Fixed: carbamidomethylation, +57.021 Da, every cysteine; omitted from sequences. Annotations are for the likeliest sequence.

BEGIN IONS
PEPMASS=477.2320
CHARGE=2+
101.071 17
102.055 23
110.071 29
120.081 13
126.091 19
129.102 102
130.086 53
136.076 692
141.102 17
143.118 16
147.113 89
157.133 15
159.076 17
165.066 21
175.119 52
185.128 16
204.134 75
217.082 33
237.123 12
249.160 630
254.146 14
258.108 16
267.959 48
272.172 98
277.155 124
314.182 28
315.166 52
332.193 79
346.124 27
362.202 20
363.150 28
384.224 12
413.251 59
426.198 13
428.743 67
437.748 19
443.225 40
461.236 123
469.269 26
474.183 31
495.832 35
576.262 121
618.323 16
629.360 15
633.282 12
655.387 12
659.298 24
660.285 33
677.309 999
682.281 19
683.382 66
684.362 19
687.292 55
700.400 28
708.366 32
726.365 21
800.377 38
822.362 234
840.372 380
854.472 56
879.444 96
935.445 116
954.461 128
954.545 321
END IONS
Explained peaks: 677.309 is y6; 136.076 is imm. Y; 249.160 is a2; 840.372 is y7; 822.362 is y7-H2O; 277.155 is b2; 461.236 is y4; 576.262 is y5; 129.102 is y1-H2O; 147.113 is y1; 332.193 is y3; 204.134 is y2; 130.086 is y1-NH3; 315.166 is y3-NH3; 443.225 is y4-H2O; 217.082 is TD internal; 660.285 is y6-NH3; 474.183 is TDEQ internal; 314.182 is y3-H2O; 346.124 is TDE internal; 659.298 is y6-H2O; 102.055 is imm. E; 101.071 is imm. Q; 258.108 is EQ internal
Best candidate: LYTDEQGK
Conf.: confident
Modified residues: none; Monoisotopic mass: 952.4502 Da; Precursor mass error: -0.8 ppm; Order taken from the database: none

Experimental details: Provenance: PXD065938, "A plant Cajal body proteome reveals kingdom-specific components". The analysed material came from Nicotiana benthamiana. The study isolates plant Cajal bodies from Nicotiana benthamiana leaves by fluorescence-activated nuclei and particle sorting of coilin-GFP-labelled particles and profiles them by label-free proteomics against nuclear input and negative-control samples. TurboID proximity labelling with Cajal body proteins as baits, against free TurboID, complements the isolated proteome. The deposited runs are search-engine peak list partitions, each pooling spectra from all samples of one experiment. Formaldehyde-fixed leaves; FANS then FAPS of CoilinA-GFP particles, ultracentrifugation; or TurboID biotin labelling with streptavidin enrichment. SDS-PAGE in-gel digestion, C18 StageTips; nanoLC-MS/MS on Exploris 480 (top20 HCD) or Q Exactive HF (top7). Sample conditions: material: leaf nuclear fractions and isolated Cajal bodies; extract: fluorescence-activated sorted nuclei and particles, crosslink reversed; method: label-free, Orbitrap Exploris 480, top20 HCD; pooled peak list. The protein sample was treated with trypsin for digestion. Where isotope peaks gave a fragment's charge, it was converted to its singly charged m/z.